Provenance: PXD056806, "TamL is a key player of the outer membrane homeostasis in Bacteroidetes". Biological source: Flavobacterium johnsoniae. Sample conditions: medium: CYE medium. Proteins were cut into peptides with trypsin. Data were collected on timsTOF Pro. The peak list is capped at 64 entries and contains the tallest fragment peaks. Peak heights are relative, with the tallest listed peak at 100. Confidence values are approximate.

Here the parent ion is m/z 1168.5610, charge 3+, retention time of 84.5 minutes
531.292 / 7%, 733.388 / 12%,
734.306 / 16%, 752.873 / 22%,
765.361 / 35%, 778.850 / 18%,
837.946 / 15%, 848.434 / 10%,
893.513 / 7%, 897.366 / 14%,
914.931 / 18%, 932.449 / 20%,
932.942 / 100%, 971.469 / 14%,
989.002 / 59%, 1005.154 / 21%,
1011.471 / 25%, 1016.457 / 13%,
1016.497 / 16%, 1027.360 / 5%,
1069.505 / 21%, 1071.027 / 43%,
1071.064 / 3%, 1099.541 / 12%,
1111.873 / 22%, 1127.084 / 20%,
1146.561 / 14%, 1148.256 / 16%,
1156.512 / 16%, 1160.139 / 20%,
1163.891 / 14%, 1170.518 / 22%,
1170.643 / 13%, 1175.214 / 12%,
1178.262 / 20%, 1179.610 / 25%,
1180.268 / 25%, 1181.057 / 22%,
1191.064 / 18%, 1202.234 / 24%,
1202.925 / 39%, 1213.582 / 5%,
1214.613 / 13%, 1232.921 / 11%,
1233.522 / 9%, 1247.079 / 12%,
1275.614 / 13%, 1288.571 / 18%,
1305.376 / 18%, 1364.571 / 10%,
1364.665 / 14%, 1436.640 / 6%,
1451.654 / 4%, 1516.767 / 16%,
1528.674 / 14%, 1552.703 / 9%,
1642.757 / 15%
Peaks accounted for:
989.002	y17++
1011.471	y9
1127.084	y19++
932.449	y16++
1288.571	y11
733.388	y7
848.434	y8
1552.703	y13
1233.522	b10-H2O
1451.654	y12
Candidate sequences:
1) DLEDPYYNQILYIPTLTYNYYDGFTPGVR (confidence 90%)
Molecular formula: C165H231N35O50; Precursor error: +0.1 ppm; Explained intensity: 18%; Cleavages seen: 9 of 28; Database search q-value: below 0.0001; Observed mass: 3502.661 Da